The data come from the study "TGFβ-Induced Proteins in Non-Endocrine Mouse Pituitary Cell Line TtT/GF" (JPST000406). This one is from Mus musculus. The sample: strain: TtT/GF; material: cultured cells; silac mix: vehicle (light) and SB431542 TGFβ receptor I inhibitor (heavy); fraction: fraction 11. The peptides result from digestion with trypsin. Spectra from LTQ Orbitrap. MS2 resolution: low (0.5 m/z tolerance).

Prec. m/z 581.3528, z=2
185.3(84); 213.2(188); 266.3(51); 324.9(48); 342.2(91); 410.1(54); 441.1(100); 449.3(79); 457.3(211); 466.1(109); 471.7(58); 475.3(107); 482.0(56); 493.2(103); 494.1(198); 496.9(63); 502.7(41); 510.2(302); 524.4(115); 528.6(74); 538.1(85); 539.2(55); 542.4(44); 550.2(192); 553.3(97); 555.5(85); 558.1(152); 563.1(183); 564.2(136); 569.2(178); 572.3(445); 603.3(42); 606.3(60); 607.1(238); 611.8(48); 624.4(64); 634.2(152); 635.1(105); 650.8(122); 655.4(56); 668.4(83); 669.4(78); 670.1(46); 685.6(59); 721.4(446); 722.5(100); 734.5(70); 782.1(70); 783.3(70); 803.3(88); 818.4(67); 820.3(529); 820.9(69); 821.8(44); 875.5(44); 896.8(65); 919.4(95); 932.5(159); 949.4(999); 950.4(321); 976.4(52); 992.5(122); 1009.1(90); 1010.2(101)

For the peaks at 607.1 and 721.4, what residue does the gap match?
The gap amounts to 114.3; the matching residue is asparagine (N) at residue mass 114.0.

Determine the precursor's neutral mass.
Using (m/z − 1.00728) × 2, the mass is 1160.691 Da.

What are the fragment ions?
y8 = 949.4 | y7 = 820.3 | y6 = 721.4 | p-H2O++ = 572.3 | y8 M+1 = 950.4 | y5 = 607.1 | y4 = 494.1 | b2 = 213.2 | b9-NH3 = 992.5 | y8++ = 475.3 | b4 = 441.1 | y6 M+1 = 722.5 | b3 = 342.2 | y7-NH3 = 803.3 | b5-NH3 = 538.1 | b6 = 668.4 | b7 = 782.1

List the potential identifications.
  LVEVNLNNIK[Label:13C(6)]: 99%

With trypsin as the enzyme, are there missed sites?
Missed sites: 0.

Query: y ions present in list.
y4, y5, y6, y7 and y8.

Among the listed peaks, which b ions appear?
b2, b3, b4, b6 and b7.